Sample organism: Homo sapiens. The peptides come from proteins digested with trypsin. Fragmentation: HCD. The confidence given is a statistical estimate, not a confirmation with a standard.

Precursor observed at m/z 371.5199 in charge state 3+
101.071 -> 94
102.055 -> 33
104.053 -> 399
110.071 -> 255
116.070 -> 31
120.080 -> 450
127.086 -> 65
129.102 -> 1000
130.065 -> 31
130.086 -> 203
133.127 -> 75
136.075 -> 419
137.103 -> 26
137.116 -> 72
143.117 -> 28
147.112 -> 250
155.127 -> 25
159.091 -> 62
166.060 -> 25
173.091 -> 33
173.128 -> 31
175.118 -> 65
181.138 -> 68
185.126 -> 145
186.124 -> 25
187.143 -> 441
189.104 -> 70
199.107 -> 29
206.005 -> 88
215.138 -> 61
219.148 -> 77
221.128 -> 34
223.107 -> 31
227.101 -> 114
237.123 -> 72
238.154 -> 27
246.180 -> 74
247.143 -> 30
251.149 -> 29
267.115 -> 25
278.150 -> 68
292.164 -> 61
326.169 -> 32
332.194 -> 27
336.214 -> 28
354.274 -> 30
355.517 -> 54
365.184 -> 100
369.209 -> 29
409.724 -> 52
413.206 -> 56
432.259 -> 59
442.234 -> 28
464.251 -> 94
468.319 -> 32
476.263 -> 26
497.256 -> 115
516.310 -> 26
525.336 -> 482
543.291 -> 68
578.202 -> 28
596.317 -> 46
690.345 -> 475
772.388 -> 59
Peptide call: MYKPEVSMK 99%
Modified residues: none
Molecular formula: C49H81N11O14S2
Theoretical neutral mass: 1111.5406 Da
Mass error: -2.4 ppm
Matched intensity: 44%
Protein: Protein diaphanous homolog 2 (DIAPH2, O60879)
Protein's organism: Homo sapiens
Precursor neutral mass: 1111.538 Da
Ion assignments: 102.055 imm(E), 104.053 imm(M), 129.102 y1-H2O, 130.086 y1-NH3, 136.075 imm(Y), 147.112 y1, 267.115 a2, 278.150 y2, 326.169 int(PEV), 365.184 y3, 409.724 y7²⁺, 464.251 y4, 690.345 y6